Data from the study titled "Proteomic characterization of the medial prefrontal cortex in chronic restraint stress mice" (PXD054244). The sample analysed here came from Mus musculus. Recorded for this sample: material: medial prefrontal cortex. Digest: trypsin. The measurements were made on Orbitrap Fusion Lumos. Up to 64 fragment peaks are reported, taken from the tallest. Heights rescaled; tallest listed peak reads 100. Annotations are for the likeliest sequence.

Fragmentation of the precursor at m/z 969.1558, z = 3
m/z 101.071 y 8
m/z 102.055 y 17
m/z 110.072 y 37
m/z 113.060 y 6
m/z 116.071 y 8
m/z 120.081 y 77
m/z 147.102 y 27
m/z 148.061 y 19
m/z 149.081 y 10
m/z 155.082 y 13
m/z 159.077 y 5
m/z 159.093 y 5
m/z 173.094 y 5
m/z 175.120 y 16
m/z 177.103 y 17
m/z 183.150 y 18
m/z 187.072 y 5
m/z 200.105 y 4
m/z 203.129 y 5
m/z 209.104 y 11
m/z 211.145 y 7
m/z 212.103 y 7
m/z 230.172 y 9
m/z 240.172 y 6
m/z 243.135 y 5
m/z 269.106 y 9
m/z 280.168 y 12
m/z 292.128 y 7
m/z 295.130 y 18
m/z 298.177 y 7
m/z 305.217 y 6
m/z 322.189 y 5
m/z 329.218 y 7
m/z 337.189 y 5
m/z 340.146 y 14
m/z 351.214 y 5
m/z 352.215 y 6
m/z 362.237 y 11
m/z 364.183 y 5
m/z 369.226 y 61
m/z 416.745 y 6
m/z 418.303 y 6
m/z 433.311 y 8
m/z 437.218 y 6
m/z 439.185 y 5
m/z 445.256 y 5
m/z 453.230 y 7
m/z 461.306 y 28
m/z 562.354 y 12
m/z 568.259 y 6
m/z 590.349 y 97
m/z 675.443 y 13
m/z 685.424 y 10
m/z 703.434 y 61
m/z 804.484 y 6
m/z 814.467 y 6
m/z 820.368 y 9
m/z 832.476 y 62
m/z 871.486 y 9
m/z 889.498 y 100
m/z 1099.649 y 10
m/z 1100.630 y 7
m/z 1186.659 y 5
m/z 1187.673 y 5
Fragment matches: 148.061 y1 +E; 295.130 y2 +F; 439.185 y4 +SG; 820.368 y7 +HMI; 362.237 b1 +[+304.2071]-G; 461.306 b2 +V; 590.349 b3 +E; 703.434 b4 +I; 832.476 b5 +E; 889.498 b6 +G; 1186.659 b9 +PLS; 685.424 b4-H2O; 814.467 b5-H2O; 871.486 b6-H2O; 433.311 a2; 562.354 a3; 675.443 a4; 804.484 a5; 155.082 int(GP); 159.077 int(SA); 183.150 int(PL-CO); 187.072 int(EG); 200.105 int(AQ); 209.104 int(AH); 211.145 int(PL); 243.135 int(EI); 269.106 int(HM); 280.168 int(PLS-H2O); 292.128 int(SGF); 298.177 int(PLS); 322.189 int(IAH); 340.146 int(AHM); 437.218 int(DIAH); 453.230 int(IAHM); 101.071 immonium Q; 102.055 immonium E; 110.072 immonium H; 120.081 immonium F; 159.093 immonium W; 305.217 tag ion
Putative peptide: [+304.2071]-GVEIEGPLSAQTNWDIAHMISGFE
Match probability: 99%
Modifications: a TMTpro tag on the N-terminus; Molecular formula: C123[13C]7H198N30[15N]2O41S; Matched intensity: 75%; Cleavages seen: 11 of 23; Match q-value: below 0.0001; Protein match: Proteasome subunit beta type-4 (Psmb4, P99026); Location: 241-264; Order taken from the database: P7-S9, A10-A17, H18-I20, S21-G22